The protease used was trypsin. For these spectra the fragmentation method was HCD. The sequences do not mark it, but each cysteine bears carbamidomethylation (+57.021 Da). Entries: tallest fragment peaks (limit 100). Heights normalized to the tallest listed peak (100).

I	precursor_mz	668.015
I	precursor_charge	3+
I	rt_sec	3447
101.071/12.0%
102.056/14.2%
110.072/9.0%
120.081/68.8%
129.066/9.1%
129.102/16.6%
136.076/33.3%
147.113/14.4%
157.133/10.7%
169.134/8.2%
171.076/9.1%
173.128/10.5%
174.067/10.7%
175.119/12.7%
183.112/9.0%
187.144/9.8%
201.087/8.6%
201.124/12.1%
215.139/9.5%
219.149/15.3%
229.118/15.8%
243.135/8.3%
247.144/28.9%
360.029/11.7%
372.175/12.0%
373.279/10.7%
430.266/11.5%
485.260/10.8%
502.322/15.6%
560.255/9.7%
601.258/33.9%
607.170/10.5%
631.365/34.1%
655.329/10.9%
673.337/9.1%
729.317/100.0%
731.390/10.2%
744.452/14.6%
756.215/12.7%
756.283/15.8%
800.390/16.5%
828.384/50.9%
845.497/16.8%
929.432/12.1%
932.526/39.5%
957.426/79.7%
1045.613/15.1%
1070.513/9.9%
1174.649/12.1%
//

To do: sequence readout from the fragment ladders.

A neutral mass of 2001.023 Da follows from the precursor at m/z 668.015 with charge 3+.

From the C-terminus, the y series, with water plus one proton (19.018) as its origin:
y1 147.113: +128.095 = K
y3 373.279: +226.166 = a mass that would fit L/I + L/I
y4 502.322: +129.043 = E
y5 631.365: +129.043 = E
y6 744.452: +113.087 = L/I
y7 845.497: +101.045 = T
y8 932.526: +87.029 = S
y9 1045.613: +113.087 = L/I
y10 1174.649: +129.036 = E
From the end of the y ladder to the whole peptide (MH+): 827.38 = a stretch that the mass alone does not identify

The b-ion series, read from the N-terminus, with a start of 1.007 (one proton):
b(n) 601.258: +600.251 = a stretch that the mass alone does not identify
b(n) 729.317: +128.059 = Q
b(n) 828.384: +99.067 = V
b(n) 957.426: +129.042 = E
b(n) 1070.513: +113.087 = L/I

Putting the steps together: <gap 600.251>QVELSTLEE<gap 226.166>K. This is not a full sequence. L = Leu or Ile.

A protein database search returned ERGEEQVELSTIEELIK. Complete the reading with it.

- ERGEE: calculated 600.250, observed 600.251
- LI: calculated 226.168, observed 226.166
Whole peptide: calculated 2001.027 Da, measured 2001.023.

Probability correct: 99%
Peak identities: 729.32 = b(6), 957.43 = b(8), 828.38 = b(7), 932.53 = y(8), 631.37 = y(5), 601.26 = b(5), 845.50 = y(7), 129.10 = y(1)-H2O, 800.39 = a(7), 229.12 = internal-VE, 502.32 = y(4), 1045.61 = y(9), 744.45 = y(6), 147.11 = y(1), 102.06 = a(1), 1174.65 = y(10), 201.12 = internal-LS, 929.43 = a(8), 101.07 = Q immonium, 372.18 = internal-IEE, 485.26 = internal-IEEL, 373.28 = y(3), 173.13 = internal-LS-CO, 1070.51 = b(9), 187.14 = y(3)^2+, 215.14 = internal-TI, 183.11 = internal-LS-H2O, 243.14 = internal-EL